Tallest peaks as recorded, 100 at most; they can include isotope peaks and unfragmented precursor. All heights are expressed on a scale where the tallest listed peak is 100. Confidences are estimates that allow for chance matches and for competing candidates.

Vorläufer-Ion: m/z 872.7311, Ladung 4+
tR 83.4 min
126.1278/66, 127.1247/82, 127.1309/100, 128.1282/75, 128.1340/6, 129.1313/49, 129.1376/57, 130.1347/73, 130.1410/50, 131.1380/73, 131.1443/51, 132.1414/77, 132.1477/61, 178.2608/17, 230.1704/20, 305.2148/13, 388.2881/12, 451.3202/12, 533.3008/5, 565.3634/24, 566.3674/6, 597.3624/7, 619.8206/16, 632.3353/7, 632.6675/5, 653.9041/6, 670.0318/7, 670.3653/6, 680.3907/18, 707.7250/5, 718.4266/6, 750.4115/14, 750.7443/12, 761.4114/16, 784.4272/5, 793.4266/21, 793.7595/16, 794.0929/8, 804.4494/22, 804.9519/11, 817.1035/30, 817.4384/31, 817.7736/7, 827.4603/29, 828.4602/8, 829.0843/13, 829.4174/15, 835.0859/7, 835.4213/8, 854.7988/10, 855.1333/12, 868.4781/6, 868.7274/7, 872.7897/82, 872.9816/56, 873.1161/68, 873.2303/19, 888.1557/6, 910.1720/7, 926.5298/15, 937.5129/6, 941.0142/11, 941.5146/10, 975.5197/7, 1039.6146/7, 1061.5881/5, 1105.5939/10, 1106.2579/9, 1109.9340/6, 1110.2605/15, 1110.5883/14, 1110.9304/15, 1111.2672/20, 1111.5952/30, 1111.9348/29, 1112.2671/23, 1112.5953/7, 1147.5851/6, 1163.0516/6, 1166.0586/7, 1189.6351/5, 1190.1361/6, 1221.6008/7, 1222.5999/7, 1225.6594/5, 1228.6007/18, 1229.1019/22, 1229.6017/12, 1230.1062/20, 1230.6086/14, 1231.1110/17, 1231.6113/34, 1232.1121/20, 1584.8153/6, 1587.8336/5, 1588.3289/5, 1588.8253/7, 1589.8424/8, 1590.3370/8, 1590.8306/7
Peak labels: no ion series assigned
ID: unidentified

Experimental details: organism=Mus musculus. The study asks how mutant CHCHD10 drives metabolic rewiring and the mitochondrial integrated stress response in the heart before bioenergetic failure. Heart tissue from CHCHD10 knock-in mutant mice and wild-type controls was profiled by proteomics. Sample conditions: material: heart. For digestion, trypsin was used. Instrument: Orbitrap Fusion Lumos, HCD.